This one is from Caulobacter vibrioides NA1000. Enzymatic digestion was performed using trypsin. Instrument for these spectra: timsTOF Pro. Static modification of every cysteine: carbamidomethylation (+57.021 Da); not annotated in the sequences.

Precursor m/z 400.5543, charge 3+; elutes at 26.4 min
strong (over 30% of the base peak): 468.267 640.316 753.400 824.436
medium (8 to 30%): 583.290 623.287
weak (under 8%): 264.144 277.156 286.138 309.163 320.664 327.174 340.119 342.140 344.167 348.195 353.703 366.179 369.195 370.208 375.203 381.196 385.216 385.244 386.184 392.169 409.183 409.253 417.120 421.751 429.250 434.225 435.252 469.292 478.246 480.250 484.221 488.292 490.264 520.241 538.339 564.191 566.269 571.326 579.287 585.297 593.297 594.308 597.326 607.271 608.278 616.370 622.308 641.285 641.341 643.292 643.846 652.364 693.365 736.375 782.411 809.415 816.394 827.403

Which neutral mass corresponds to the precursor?
Neutral mass = 3 × (m/z − 1.00728) = 1198.641 Da.

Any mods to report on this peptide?
No, nothing to report.

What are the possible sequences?
VLYAIGDVHGR
Chance of being right: 99%

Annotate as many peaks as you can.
{"internal LY": 277.156, "internal IGD": 286.138, "y6²⁺": 320.664, "y3": 369.195, "internal GDVH": 409.183, "b4-H2O": 429.250, "y4": 468.267, "y5-NH3": 566.269, "y5": 583.290, "y6-H2O": 622.308, "y6-NH3": 623.287, "y6": 640.316, "y7-NH3": 736.375, "y7": 753.400, "y8": 824.436}

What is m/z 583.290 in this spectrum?
What appears at m/z 583.290 is y5, namely the last 5 residues (DVHGR), charge 1+.

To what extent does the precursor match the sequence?
Expected m/z 400.5559; deviation -4.0 ppm.

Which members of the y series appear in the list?
y3, y4, y5, y6, y7 and y8.

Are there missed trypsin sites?
No site was missed.